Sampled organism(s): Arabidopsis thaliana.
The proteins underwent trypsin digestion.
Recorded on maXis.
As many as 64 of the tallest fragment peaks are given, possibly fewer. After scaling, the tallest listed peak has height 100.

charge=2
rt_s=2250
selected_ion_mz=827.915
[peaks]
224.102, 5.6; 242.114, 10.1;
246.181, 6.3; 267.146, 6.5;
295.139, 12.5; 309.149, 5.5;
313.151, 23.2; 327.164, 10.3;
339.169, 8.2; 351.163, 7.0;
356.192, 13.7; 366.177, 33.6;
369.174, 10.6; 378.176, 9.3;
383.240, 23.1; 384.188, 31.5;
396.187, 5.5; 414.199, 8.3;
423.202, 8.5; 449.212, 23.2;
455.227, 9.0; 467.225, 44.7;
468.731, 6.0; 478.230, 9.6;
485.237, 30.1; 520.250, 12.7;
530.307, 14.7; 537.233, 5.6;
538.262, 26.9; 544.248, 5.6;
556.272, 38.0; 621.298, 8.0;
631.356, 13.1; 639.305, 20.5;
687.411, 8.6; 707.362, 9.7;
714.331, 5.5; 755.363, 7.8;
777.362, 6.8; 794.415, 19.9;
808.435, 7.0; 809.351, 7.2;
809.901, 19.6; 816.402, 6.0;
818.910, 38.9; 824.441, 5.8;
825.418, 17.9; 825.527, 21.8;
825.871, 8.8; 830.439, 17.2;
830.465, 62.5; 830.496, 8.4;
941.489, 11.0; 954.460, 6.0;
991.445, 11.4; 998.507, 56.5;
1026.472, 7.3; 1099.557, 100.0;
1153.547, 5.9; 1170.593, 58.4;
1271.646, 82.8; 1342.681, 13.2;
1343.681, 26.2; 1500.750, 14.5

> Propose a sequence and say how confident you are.
GPSAATATGFYTFHVK
Estimated confidence: 0.99
Also possible: nothing close

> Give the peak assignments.
y9 1099.557, y11 1271.646, y10 1170.593, y8 998.507, b6-H2O 467.225, precursor-H2O²⁺ 818.910, b7 556.272, b5-H2O 366.177, b5 384.188, b6 485.237, b7-H2O 538.262, b4 313.151, y3 383.240, b8-H2O 639.305, y6 794.415, y4 530.307, y14 1500.750, a5 356.192, y12 1342.681, y5 631.356, b4-H2O 295.139, y7 941.489, internal PSAA 327.164, b3 242.114, y13²⁺ 707.362, y2 246.181, b3-H2O 224.102